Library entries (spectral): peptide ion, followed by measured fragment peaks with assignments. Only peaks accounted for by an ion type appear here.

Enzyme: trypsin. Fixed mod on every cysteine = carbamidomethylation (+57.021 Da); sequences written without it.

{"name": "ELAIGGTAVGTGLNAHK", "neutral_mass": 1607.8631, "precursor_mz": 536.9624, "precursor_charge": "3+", "mz_values": [129.102, 130.086, 131.082, 141.066, 143.118, 145.096, 147.113, 155.083, 157.134, 159.077, 171.113, 173.092, 185.129, 198.088, 209.104, 212.103, 215.139, 216.098, 225.124, 228.135, 230.114, 242.152, 243.134, 266.161, 284.172, 287.135, 296.161, 314.170, 329.180, 355.208, 386.203, 409.245, 469.250, 582.335, 639.357, 722.399, 740.404, 779.416, 780.409, 797.427, 878.481, 896.496, 949.524, 967.539, 1182.618], "intensity_values": [35, 27, 17, 67, 79, 25, 74, 13, 367, 33, 78, 24, 121, 185, 26, 89, 760, 144, 91, 21, 17, 22, 287, 103, 170, 312, 120, 143, 20, 88, 84, 18, 89, 24, 266, 24, 183, 198, 114, 999, 75, 352, 25, 88, 55], "annotation": ["y_1-H2O", "y_1-NH3", "internal-GT-CO", "internal-GT-H2O", "internal-IG-CO", "internal-TA-CO", "y_1", "internal-TA-H2O", "internal-LA-CO", "internal-GT", "internal-IG", "internal-TA", "internal-LA", "internal-GGT-H2O", "internal-AH", "internal-GTA-H2O", "a_2", "internal-GGT", "b_2-H2O", "internal-LN", "internal-GTA", "internal-AIG", "b_2", "y_2-H2O", "y_2", "internal-GGTA", "b_3-H2O", "b_3", "internal-IGGT", "y_3", "internal-TGLN", "b_4-H2O", "y_4", "y_5", "y_6", "y_7-H2O", "y_7", "y_8-H2O", "y_8-NH3", "y_8", "y_9-H2O", "y_9", "y_10-H2O", "y_10", "y_13"]}
How sure: 99%